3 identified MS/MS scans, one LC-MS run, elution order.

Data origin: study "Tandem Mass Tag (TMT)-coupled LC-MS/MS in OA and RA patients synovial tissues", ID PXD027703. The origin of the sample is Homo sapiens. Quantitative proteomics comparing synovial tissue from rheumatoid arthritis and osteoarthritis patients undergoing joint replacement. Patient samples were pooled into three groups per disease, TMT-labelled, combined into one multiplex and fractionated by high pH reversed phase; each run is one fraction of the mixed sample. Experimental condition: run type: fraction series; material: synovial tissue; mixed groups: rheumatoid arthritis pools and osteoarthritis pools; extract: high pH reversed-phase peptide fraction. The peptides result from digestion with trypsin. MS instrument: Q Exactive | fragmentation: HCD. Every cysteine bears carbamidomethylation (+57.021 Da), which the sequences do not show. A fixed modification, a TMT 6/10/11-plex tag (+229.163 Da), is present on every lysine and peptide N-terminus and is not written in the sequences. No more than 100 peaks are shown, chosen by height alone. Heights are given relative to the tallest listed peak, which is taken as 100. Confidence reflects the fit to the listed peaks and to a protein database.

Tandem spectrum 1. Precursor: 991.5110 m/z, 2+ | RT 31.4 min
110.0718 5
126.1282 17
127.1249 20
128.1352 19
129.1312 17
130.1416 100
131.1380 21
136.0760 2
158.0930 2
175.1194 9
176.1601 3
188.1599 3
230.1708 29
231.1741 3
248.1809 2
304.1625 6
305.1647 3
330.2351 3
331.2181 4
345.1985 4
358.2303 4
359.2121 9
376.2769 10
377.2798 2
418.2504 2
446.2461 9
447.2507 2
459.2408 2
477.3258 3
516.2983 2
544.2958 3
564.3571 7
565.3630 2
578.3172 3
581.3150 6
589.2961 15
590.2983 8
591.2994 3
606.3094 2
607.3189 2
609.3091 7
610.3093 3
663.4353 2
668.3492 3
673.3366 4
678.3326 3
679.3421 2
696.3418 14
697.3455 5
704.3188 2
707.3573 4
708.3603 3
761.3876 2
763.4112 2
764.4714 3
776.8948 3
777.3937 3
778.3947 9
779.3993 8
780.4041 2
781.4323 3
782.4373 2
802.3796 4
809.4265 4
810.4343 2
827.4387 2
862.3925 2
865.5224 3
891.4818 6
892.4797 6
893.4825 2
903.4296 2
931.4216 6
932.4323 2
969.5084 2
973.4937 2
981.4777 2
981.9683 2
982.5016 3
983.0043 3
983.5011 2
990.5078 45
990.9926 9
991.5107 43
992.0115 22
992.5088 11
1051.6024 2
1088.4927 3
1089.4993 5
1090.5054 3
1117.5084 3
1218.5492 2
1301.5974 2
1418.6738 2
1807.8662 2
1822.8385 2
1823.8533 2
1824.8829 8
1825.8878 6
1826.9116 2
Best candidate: QGEEEEWTTVSTK
P(correct): 0.99
Modifications: only the fixed ones
Formula: C80[13C]8H138N18[15N]2O31
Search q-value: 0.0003
Protein match: Titin (TTN, Q8WZ42)
Measured neutral mass: 1981.007 Da
Order taken from the database: G2-E3, T9-V10
Peak labels: 376.28: y(1), 477.33: y(2), 564.36: y(3), 764.47: y(5), 865.52: y(6), 1051.60: y(7), 358.23: b(1), 544.30: b(3), 673.34: b(4), 802.38: b(5), 931.42: b(6), 1117.51: b(7), 1218.55: b(8), 1418.67: b(10), 1301.60: b(9)-H2O, 330.24: a(1), 516.30: a(3), 903.43: a(6), 982.50: precursor-H2O++, 991.51: precursor++, 230.17: cleaved tag, 126.13: reporter ion, 127.12: reporter ion, 128.14: reporter ion, 129.13: reporter ion, 130.14: reporter ion, 131.14: reporter ion, 231.17: cleaved tag isotope, 377.28: y(1) isotope, 565.36: y(3) isotope, 932.43: b(6) isotope, 983.00: precursor-H2O++ isotope, 983.50: precursor-H2O++ 2nd isotope, 992.01: precursor++ isotope, 992.51: precursor++ 2nd isotope

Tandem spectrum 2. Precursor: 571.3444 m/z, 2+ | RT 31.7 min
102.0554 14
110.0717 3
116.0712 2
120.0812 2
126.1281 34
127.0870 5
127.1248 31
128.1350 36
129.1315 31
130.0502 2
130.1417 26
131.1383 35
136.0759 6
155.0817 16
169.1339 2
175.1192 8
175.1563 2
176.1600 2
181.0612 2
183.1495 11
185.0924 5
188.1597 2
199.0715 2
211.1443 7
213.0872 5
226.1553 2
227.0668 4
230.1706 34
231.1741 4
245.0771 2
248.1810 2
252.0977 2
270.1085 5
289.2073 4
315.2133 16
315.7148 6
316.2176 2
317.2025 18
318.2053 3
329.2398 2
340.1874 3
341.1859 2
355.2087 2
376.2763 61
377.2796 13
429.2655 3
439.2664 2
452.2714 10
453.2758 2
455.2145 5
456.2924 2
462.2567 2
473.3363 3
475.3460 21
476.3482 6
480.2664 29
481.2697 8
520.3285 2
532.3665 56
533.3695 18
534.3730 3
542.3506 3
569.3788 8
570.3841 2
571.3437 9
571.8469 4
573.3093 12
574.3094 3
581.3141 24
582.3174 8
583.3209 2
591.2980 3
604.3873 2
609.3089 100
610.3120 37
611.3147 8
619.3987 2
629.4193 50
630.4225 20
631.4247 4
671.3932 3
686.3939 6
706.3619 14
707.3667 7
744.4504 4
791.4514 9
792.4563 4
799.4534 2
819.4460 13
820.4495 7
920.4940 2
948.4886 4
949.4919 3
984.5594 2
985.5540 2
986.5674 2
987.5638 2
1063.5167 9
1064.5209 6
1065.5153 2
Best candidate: VEDIPLAR
P(correct): 0.90
Modifications: only the fixed ones
Formula: C48[13C]4H89N12[15N]O15
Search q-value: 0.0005
Protein match: Apolipoprotein B-100 (APOB, P04114)
Measured neutral mass: 1140.674 Da
Order taken from the database: E2-D3, P5-A7
Peak labels: 175.12: y(1), 456.29: y(4), 569.38: y(5), 329.24: b(1), 573.31: b(3), 686.39: b(4), 439.27: y(4)-NH3, 571.34: precursor++, 102.06: imm E, 230.17: cleaved tag, 126.13: reporter ion, 127.12: reporter ion, 128.14: reporter ion, 129.13: reporter ion, 130.14: reporter ion, 131.14: reporter ion, 231.17: cleaved tag isotope, 570.38: y(5) isotope, 571.85: precursor++ isotope, 574.31: b(3) isotope

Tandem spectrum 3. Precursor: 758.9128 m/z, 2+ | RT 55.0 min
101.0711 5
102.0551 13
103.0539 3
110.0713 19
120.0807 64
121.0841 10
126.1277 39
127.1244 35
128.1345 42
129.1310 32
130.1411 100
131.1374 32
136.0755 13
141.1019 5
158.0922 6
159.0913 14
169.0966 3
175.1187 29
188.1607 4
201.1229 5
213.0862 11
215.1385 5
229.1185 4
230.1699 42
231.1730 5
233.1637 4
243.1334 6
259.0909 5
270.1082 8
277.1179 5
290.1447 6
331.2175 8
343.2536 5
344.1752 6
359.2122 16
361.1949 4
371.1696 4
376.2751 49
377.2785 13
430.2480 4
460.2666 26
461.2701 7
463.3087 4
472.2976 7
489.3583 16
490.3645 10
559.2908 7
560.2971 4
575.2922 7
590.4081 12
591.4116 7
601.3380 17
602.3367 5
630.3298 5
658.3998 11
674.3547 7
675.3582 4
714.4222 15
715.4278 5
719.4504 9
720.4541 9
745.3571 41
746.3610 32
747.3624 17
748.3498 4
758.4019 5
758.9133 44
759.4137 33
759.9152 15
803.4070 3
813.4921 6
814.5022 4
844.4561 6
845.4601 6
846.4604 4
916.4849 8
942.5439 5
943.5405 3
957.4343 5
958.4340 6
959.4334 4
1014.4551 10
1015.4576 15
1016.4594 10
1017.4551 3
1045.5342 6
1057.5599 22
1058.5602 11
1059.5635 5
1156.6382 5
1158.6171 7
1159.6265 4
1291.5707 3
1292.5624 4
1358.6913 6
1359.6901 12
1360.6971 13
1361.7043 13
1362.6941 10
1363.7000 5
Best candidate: ELELVEDVWR
P(correct): 0.99
Modifications: only the fixed ones
Formula: C66[13C]4H110N15[15N]O21
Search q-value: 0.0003
Protein match: RILP-like protein 1 (RILPL1, Q5EBL4)
Measured neutral mass: 1515.811 Da
Order taken from the database: none
Peak labels: 175.12: y(1), 361.19: y(2), 460.27: y(3), 575.29: y(4), 803.41: y(6), 916.48: y(7), 1045.53: y(8), 1158.62: y(9), 359.21: b(1), 472.30: b(2), 601.34: b(3), 714.42: b(4), 813.49: b(5), 942.54: b(6), 1057.56: b(7), 1156.64: b(8), 158.09: y(1)-NH3, 344.18: y(2)-NH3, 331.22: a(1), 758.91: precursor++, 102.06: imm E, 159.09: imm W, 230.17: cleaved tag, 126.13: reporter ion, 127.12: reporter ion, 128.13: reporter ion, 129.13: reporter ion, 130.14: reporter ion, 131.14: reporter ion, 231.17: cleaved tag isotope, 461.27: y(3) isotope, 602.34: b(3) isotope, 715.43: b(4) isotope, 759.41: precursor++ isotope, 759.92: precursor++ 2nd isotope, 814.50: b(5) isotope, 943.54: b(6) isotope, 1058.56: b(7) isotope, 1059.56: b(7) 2nd isotope, 1159.63: y(9) isotope